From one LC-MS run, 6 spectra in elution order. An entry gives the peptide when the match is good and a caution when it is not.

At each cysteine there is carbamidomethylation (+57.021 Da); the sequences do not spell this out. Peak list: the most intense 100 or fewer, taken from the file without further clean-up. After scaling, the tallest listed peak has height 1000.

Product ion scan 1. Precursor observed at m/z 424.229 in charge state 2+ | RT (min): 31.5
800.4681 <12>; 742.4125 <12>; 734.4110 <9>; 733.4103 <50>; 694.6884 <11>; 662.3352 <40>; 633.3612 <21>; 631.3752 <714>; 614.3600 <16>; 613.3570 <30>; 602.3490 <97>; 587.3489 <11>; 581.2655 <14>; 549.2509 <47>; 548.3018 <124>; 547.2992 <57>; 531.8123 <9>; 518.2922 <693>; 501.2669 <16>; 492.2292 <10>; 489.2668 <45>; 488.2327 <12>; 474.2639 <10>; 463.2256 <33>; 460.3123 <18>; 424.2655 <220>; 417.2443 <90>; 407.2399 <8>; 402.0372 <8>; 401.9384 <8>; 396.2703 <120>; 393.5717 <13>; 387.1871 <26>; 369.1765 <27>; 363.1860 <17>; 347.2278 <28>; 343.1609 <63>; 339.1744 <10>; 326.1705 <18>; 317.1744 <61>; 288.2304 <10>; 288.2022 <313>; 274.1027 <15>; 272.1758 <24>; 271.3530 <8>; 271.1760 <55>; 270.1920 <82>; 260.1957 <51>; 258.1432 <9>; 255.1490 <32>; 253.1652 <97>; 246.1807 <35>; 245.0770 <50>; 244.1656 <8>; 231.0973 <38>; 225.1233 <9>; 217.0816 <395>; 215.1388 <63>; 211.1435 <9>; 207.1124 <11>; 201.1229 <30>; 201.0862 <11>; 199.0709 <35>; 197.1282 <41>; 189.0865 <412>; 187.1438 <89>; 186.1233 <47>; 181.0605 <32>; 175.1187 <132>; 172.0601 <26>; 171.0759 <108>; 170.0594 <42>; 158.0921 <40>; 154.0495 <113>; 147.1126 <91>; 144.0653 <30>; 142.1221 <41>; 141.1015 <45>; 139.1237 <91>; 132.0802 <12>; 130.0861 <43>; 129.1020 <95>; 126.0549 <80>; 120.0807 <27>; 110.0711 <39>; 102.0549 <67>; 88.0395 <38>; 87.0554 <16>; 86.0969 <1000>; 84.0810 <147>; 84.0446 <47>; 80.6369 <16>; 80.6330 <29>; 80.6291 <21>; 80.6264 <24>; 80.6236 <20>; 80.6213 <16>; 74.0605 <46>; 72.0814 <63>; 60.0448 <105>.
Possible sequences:
- SEITELR (strong)
Chemical formula: C35H62N10O14
Monoisotopic mass: 846.4447 Da
Matched intensity: 59%
Source protein: Keratin, type I cytoskeletal 10 (KRT10, P13645)
Precursor neutral mass: 846.443 Da
Peak annotations: a1 60.0448, imm(T) 74.0605, imm(E-H2O) 84.0446, imm(L/I) 86.0969, imm(E) 102.0549, y1-NH3 158.0921, y1 175.1187, internal IT-CO 187.1438, a2 189.0865, internal IT-H2O 197.1282, b2-H2O 199.0709, internal IT 215.1388, b2 217.0816, internal TE 231.0973, y2-H2O 270.1920, y2-NH3 271.1760, y2 288.2022, y3 417.2443, y4-NH3 501.2669, y4 518.2922, y5 631.3752, y6-H2O 742.4125

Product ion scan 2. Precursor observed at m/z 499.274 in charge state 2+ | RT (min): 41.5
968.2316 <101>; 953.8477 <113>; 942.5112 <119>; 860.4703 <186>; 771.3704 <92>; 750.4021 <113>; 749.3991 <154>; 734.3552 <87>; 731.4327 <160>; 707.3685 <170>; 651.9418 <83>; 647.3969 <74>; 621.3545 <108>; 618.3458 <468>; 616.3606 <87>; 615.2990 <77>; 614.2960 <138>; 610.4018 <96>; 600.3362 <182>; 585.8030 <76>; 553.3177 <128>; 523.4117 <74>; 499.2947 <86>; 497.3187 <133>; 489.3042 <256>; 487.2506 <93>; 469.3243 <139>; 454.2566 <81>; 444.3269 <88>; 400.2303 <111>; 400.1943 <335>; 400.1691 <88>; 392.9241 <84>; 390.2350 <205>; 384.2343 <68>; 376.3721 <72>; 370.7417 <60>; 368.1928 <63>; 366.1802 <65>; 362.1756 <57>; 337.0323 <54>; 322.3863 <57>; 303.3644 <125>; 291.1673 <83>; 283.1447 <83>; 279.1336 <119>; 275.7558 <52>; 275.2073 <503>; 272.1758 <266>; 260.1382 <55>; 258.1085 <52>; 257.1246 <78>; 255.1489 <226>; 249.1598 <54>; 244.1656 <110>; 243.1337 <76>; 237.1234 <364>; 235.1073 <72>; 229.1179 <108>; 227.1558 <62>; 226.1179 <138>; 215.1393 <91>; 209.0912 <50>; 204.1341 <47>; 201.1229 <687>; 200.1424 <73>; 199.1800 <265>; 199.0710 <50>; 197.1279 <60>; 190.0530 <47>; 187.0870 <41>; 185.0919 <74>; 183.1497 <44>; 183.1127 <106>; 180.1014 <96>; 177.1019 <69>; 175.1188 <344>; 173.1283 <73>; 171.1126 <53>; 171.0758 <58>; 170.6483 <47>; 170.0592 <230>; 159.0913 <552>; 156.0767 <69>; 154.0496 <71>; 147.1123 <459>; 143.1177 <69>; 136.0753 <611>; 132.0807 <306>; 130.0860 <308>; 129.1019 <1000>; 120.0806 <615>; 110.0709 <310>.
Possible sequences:
- LISM(ox)FVSGK (weak)
Precursor neutral mass: 996.533 Da
Peak annotations: imm(F) 120.0806, y1-H2O 129.1019, y1-NH3 130.0860, y1 147.1123, a2 199.1800, y2 204.1341, y3 291.1673, y4 390.2350, y7-CH4SO 707.3685, y7 771.3704
Apparently also in the isolation window: WLM(ox)TSEIEVDKK (3+), giving y2 275.2073, y4 489.3042, y5 618.3458, y6 731.4327, y7 860.4703

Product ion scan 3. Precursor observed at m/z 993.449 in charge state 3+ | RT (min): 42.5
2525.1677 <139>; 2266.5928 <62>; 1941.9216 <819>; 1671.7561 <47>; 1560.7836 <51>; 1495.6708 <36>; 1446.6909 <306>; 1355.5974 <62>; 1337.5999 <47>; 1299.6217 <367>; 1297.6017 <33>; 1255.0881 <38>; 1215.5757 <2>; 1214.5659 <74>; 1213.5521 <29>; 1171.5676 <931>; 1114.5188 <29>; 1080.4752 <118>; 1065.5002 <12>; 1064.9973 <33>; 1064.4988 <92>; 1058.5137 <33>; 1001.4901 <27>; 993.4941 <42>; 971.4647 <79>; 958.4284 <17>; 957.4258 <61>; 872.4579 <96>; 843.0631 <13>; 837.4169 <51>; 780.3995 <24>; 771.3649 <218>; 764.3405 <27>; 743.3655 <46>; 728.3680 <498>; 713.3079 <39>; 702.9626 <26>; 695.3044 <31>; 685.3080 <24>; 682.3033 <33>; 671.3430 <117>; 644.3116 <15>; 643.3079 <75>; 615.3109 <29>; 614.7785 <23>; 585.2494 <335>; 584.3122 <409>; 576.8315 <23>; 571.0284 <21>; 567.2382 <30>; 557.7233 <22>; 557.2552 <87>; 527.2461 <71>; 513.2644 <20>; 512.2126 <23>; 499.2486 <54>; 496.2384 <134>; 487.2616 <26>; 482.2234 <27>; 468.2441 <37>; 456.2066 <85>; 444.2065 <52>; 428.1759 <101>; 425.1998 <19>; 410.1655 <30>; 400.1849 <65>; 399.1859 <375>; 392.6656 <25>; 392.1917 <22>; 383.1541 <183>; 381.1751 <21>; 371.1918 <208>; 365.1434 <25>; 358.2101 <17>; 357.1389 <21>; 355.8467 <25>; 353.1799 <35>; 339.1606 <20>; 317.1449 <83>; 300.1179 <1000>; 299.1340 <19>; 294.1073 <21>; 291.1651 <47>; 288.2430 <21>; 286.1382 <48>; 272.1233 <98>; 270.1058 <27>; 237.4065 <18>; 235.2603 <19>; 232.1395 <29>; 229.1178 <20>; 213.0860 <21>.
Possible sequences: no reliable match
Precursor neutral mass: 2977.325 Da

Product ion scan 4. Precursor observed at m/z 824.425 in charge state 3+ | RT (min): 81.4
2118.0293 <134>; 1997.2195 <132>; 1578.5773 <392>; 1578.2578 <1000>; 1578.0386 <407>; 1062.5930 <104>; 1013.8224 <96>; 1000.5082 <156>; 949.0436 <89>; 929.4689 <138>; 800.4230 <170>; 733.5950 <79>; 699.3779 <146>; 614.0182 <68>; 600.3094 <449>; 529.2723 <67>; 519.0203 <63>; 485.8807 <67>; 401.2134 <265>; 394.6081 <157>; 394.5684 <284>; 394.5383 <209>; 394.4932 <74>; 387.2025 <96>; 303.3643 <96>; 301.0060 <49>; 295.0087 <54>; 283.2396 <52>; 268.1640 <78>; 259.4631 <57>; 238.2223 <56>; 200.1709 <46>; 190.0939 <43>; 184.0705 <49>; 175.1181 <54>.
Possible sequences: unassigned
Precursor neutral mass: 2470.253 Da

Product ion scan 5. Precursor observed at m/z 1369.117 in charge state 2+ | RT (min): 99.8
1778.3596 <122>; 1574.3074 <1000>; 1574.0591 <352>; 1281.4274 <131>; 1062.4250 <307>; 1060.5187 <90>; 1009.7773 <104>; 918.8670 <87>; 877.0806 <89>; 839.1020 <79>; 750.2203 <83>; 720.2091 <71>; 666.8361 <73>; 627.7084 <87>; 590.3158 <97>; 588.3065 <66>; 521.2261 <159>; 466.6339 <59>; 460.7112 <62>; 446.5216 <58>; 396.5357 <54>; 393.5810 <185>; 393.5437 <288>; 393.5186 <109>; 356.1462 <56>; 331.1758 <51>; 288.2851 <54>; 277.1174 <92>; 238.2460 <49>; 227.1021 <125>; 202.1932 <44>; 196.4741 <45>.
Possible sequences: none found
Precursor neutral mass: 2736.219 Da

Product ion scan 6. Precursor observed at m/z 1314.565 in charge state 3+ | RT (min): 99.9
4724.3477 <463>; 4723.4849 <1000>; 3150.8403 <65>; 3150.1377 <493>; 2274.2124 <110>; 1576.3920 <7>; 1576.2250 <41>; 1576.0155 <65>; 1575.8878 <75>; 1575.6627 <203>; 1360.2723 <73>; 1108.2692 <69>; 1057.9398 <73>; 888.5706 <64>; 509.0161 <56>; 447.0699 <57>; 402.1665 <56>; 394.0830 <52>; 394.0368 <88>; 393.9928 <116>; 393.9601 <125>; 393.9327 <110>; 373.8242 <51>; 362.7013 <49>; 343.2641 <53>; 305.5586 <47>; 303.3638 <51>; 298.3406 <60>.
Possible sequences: unassigned
Precursor neutral mass: 3940.673 Da

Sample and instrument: The sample was sourced from Schistosoma mansoni. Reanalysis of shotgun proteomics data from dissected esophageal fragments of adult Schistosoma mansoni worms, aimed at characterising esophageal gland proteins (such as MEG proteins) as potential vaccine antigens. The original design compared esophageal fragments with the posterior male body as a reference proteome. The sample: material: esophageal fragment of adult worm; time: adult, 45 days after mouse infection. The peptides come from proteins digested with trypsin. The mass spectrometer used for acquisition was Q Exactive HF.